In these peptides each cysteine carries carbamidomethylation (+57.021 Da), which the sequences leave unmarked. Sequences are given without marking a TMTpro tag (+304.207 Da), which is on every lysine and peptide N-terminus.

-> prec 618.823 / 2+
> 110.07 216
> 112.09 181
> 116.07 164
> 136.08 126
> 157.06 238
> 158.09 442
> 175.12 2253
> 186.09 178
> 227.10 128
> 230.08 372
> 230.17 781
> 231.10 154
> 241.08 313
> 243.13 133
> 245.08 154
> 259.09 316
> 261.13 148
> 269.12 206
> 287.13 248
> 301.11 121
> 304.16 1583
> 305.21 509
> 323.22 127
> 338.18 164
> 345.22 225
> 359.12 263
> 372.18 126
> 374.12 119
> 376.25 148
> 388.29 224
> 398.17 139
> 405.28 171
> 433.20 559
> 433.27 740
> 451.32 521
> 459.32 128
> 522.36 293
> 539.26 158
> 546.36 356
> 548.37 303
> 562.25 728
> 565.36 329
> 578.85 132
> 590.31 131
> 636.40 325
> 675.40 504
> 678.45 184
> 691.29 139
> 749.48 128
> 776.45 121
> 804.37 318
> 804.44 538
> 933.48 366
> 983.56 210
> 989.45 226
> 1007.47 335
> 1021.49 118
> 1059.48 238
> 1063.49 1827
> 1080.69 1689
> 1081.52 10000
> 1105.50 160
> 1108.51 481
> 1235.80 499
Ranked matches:
#1 QLEEEER	very strong
Modifications: only the fixed ones
Bond coverage: 6 of 6
Protein: M-phase phosphoprotein 6 (Mphosph6, Q9D1Q1)
Location: 30-36
Peak labels: y1 = 175.12 | y2 = 304.16 | b1 = 433.27 | y4 = 562.25 | y3 = 433.20 | b4 = 804.44 | whole tag = 305.21 | b3 = 675.40 | y1-NH3 = 158.09 | b5 = 933.48 | b2 = 546.36 | y6 = 804.37 | y2-NH3 = 287.13 | imm. R-NH3 = 112.09 | a1 = 405.28 | y5 = 691.29 | internal LEE = 372.18 | a4 = 776.45

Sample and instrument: Sample origin: Mus musculus. Sample details: material: chondrocytes; extract: total protein (unenriched); fraction: 04. The digestion used trypsin. The mass spectrometer used for acquisition was Orbitrap Fusion Lumos.